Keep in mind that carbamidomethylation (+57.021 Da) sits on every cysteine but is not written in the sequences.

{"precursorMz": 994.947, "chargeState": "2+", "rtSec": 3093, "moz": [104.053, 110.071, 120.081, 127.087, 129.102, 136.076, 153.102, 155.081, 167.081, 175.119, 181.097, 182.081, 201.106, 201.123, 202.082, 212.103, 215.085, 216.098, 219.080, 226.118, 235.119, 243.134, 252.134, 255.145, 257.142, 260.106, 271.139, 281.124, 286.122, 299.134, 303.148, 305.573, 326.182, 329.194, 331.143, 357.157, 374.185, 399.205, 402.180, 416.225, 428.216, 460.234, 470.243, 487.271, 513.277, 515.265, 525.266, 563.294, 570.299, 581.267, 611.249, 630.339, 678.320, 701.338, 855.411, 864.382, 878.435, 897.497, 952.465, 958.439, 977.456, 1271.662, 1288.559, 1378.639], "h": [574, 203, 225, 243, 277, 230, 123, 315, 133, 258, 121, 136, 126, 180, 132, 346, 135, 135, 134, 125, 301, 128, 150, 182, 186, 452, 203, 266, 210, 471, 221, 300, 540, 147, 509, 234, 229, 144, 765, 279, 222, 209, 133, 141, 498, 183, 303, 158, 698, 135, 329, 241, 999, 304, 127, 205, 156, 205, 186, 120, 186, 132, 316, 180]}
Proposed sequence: AGMAAIADPHSQLDPNSMY, probability 85%
PTMs: none; Elemental formula: C84H129N23O29S2; Calculated mass: 1987.8768 Da; Share of listed intensity explained: 39%; Backbone bonds with an ion: 7 of 18; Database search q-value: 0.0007; Specificity: one end was not made by the enzyme; Order not shown by the fragments: A1-M3, A7-D8, P9-D14, P15-M18
Annotated peaks: 104.053 [imm M], 110.071 [imm H], 136.076 [imm Y], 182.081 [y1], 260.106 [b3], 281.124 [internal-PNS-H2O], 299.134 [internal-PNS], 303.148 [a4], 331.143 [b4], 374.185 [a5], 402.180 [b5], 487.271 [a6], 515.265 [b6], 563.294 [internal-PHSQL], 611.249 [y5], 678.320 [internal-PHSQLD], 1288.559 [y11], 1378.639 [b14]

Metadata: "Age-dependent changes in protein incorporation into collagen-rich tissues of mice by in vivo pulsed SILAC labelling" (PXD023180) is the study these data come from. The sample analysed here came from Mus musculus. Sample details: treatment: pulsed SILAC heavy lysine diet. Cleavage enzyme: trypsin. Fragmentation | HCD.